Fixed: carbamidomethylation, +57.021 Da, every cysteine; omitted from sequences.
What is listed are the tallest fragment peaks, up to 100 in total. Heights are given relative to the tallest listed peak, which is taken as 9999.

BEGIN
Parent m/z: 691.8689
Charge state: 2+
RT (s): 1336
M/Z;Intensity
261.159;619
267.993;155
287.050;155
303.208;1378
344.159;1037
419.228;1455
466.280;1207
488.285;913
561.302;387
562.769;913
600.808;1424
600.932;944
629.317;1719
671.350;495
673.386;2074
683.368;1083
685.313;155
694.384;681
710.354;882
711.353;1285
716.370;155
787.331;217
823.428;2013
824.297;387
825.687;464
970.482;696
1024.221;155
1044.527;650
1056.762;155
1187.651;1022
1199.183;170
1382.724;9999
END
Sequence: LADLFLEDYKR
Match probability: 0.98
Could also be: none
Formula: C64H99N15O19
Monoisotopic mass: 1381.7242 Da
Error: -0.7 ppm
Bond coverage: 5 of 10
Protein: Glutamate decarboxylase (Amuc_0372, B2UN99)
Protein's organism: Akkermansia muciniphila
Termini: one end was not made by the enzyme
Residues the ladder does not order: L1-L4, E7-D8, K10-R11
Peak labels:
| m/z | ion |
|---|---|
| 303.208 | y2+ |
| 466.280 | y3+ |
| 673.386 | b6+ |
| 683.368 | prec-NH3++ |
| 710.354 | y5+ |
| 823.428 | y6+ |
| 970.482 | y7+ |
| 1382.724 | prec+ |

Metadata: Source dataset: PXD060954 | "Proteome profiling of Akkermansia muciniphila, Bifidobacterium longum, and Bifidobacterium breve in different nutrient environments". Sample species: Akkermansia muciniphila ATCC BAA-835. Conditions of this sample: strain: ATCC BAA-835; treatment: monoculture; medium: BHI base medium; material: cell pellet; time: 24 h. For digestion, trypsin was used. MS/MS acquired on timsTOF Pro.